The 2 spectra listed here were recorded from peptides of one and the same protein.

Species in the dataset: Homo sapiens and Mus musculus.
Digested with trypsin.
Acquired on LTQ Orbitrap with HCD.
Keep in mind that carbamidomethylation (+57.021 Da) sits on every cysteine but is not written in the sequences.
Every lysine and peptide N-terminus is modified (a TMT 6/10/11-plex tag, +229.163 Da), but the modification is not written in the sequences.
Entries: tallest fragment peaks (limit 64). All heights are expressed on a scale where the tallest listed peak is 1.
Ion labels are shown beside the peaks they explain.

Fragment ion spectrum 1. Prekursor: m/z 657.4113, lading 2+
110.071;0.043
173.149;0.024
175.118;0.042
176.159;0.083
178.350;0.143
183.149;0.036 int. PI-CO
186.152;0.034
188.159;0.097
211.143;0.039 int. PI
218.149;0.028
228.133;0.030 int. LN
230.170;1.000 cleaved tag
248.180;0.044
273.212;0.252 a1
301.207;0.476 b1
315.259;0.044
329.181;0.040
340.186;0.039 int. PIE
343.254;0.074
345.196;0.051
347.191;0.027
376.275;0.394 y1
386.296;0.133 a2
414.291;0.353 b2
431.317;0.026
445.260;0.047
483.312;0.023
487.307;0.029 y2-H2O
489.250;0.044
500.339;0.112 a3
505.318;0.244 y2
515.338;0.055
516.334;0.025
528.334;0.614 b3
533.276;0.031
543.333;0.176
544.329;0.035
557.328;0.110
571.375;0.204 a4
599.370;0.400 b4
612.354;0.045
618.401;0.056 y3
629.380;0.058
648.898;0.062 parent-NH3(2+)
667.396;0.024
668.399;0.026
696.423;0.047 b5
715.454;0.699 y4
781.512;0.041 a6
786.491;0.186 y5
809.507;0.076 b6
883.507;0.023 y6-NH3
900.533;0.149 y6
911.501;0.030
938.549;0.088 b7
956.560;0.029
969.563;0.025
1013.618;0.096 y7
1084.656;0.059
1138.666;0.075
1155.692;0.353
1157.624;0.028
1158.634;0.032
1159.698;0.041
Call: ALNAPIEK (very high)

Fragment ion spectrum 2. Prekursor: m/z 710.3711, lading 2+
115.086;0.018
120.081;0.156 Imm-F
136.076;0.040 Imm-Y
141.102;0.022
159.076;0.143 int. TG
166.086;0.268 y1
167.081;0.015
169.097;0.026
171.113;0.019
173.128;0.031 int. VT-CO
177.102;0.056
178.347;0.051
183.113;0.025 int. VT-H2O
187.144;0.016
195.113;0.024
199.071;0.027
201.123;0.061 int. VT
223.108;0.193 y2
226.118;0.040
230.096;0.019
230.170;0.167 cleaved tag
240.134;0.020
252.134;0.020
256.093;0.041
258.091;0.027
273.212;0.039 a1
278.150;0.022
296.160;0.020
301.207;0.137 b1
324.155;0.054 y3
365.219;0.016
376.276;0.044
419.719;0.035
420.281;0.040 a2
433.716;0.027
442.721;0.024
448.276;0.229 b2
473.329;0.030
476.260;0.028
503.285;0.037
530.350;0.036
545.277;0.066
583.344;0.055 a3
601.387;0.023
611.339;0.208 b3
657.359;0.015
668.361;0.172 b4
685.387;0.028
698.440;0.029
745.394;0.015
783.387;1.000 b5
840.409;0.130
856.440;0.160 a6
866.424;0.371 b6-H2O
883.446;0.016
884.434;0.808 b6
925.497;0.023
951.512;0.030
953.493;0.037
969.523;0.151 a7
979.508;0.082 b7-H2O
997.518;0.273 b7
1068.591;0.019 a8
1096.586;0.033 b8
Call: AFYGDTLVTGF (very high)

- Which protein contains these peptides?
  Methylcrotonoyl-CoA carboxylase beta chain, mitochondrial (MCCC2, Q9HCC0, Homo sapiens).

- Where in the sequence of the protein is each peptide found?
  AFYGDTLVTGF (349-359), ALNAPIEK (548-555).

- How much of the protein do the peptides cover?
  3% (19 of 563 residues).